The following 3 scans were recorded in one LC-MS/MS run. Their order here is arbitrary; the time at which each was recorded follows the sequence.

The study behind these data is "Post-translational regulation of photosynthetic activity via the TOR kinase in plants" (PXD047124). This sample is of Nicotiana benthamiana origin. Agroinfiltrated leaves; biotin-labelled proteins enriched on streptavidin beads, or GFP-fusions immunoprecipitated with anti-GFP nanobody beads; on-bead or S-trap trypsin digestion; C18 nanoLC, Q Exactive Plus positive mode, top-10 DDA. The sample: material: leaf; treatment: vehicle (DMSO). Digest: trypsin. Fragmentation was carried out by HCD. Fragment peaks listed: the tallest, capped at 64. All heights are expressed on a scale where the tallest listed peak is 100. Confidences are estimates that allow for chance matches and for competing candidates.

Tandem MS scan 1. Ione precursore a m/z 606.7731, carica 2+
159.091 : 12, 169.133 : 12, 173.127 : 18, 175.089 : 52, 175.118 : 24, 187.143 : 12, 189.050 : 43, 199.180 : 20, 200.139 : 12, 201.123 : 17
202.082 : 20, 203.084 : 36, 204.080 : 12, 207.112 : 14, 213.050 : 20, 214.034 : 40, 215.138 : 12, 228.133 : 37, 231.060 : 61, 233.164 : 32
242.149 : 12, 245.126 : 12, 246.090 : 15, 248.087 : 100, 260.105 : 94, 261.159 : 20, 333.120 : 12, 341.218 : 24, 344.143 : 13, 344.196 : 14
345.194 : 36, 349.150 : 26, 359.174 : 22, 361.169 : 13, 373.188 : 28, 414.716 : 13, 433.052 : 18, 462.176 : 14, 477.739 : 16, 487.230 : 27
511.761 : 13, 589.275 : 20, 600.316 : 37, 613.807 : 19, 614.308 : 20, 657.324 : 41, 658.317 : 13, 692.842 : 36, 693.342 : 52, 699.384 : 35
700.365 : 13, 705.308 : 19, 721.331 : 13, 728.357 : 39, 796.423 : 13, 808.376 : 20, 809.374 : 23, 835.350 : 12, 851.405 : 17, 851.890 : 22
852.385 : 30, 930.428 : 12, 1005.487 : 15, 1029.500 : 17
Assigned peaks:
248.087 → y2
260.105 → b3
231.060 → y2-NH3
175.089 → a2
345.194 → a4
203.084 → b2
852.385 → b8
373.188 → b4
349.150 → internal NSF
359.174 → internal IMN
705.308 → b7
344.143 → y3-NH3
361.169 → y3
333.120 → internal MNS
835.350 → b8-NH3
Candidate: AMGIMNSFIND (secure)
Elution time: 41.2 minutes

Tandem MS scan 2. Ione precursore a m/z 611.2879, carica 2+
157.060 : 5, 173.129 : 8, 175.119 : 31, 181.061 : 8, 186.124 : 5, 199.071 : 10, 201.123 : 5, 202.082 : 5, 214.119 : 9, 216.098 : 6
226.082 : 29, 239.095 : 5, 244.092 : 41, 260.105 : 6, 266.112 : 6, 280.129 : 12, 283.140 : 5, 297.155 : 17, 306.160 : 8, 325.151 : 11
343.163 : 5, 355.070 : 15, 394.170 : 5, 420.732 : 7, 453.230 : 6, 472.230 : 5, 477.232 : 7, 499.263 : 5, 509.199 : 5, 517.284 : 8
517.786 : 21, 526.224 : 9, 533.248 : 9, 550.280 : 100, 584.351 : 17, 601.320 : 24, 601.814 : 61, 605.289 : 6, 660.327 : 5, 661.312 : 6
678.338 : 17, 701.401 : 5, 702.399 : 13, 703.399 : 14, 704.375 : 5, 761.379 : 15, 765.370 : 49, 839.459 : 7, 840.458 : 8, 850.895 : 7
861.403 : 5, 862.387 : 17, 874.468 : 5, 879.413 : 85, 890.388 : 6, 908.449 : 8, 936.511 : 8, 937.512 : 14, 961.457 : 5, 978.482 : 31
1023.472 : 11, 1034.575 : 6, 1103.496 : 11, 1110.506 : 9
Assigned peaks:
550.280 → y4
879.413 → y7
765.370 → y6
244.092 → b2
175.119 → y1
978.482 → y8
226.082 → b2-H2O
862.387 → y7-NH3
678.338 → y5
325.151 → b3-H2O
533.248 → y4-NH3
214.119 → internal NV
526.224 → b5-H2O
306.160 → y2
661.312 → y5-NH3
216.098 → a2
453.230 → y3
343.163 → b3
861.403 → y7-H2O
961.457 → y8-NH3
202.082 → internal NS
186.124 → internal NV-CO
Candidate: ENVNSQPFMR (secure)
Elution time: 17.5 minutes

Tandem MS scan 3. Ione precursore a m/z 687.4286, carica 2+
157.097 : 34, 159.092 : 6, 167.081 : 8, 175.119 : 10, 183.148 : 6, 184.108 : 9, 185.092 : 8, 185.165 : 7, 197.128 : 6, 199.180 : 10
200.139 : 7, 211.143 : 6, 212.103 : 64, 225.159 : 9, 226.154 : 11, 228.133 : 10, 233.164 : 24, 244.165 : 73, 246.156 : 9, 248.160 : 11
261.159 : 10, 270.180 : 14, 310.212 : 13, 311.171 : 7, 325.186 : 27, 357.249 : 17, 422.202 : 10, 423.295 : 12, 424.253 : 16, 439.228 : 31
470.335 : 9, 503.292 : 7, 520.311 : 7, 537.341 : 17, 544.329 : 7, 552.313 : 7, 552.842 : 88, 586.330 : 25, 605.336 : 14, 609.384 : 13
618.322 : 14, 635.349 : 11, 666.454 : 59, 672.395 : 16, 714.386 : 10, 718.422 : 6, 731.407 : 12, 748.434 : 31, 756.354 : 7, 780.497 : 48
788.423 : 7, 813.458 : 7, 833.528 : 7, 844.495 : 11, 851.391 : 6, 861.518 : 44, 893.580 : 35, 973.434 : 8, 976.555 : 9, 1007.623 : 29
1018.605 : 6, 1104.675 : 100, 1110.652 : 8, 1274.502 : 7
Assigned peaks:
1104.675 → y10
552.842 → y10^2+
244.165 → y2
212.103 → internal PN
666.454 → y6
780.497 → y7
893.580 → y8
157.097 → b2
439.228 → internal PNIN
1007.623 → y9
325.186 → internal LPN
357.249 → y3
424.253 → internal VLPN
270.180 → b3
310.212 → internal VLP
609.384 → y11^2+
423.295 → internal PVLL
635.349 → internal PNINPV
226.154 → y2-H2O
228.133 → internal NI
470.335 → y4
184.108 → internal PN-CO
544.329 → y10-NH3^2+
788.423 → b8-NH3
311.171 → internal NPV
200.139 → internal NI-CO
183.148 → internal LP-CO
197.128 → internal PV
211.143 → internal LP
Candidate: GVLPNINPVLLPK (secure)
Elution time: 38.1 minutes